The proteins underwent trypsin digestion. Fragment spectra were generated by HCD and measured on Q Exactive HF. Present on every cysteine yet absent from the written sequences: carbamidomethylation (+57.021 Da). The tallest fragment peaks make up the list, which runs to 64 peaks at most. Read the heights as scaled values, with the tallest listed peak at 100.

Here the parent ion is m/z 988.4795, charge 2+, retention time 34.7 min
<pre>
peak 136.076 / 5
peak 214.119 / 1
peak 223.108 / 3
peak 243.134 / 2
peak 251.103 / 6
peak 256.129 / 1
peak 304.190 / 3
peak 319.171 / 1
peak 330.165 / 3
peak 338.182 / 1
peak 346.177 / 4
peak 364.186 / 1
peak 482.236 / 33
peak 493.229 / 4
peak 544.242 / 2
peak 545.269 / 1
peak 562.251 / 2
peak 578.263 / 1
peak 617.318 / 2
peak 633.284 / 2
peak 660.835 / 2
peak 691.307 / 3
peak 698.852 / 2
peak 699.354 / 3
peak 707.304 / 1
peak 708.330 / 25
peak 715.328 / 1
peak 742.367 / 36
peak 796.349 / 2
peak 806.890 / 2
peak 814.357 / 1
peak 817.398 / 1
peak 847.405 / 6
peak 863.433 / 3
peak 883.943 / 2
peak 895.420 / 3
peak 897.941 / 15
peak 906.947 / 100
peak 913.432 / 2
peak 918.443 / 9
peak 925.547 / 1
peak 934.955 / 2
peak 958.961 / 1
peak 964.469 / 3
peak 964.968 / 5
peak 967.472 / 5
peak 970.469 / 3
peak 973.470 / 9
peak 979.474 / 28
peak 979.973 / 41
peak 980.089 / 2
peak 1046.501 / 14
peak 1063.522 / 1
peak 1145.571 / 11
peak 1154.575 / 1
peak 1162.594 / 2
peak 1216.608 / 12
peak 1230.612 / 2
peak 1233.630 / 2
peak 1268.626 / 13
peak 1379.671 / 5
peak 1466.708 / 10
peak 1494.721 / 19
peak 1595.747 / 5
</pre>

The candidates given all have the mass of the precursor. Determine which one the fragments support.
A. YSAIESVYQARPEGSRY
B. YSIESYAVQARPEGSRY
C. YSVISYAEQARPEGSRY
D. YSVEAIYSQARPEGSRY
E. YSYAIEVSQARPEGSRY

B: YSIESYAVQARPEGSRY. The b and y ions that match come to 11 for A, 20 for B, 11 for C, 11 for D and 11 for E.

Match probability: 0.99
Matched peaks: 136.076 (immonium Y), 223.108 (a2), 243.134 (internal IE), 251.103 (b2), 330.165 (internal SIE), 338.182 (y2), 346.177 (b3-H2O), 364.186 (b3), 482.236 (y4), 493.229 (b4), 562.251 (b5-H2O), 617.318 (y11^2), 691.307 (y6-NH3), 698.852 (y12^2), 699.354 (y12^2 13C), 708.330 (y6), 742.367 (y13^2), 796.349 (b7-H2O), 806.890 (y14^2), 814.357 (b7), 847.405 (y7-NH3), 863.433 (y15^2), 895.420 (b8-H2O), 897.941 (b16^2), 906.947 (y16^2), 913.432 (b8), 918.443 (y8-NH3), 979.474 (precursor-H2O^2), 979.973 (precursor-NH3^2), 1046.501 (y9-NH3), 1063.522 (y9), 1145.571 (y10-NH3), 1162.594 (y10), 1216.608 (y11-NH3), 1233.630 (y11), 1268.626 (b11), 1379.671 (y12-NH3), 1466.708 (y13-NH3), 1494.721 (b13), 1595.747 (y14-NH3)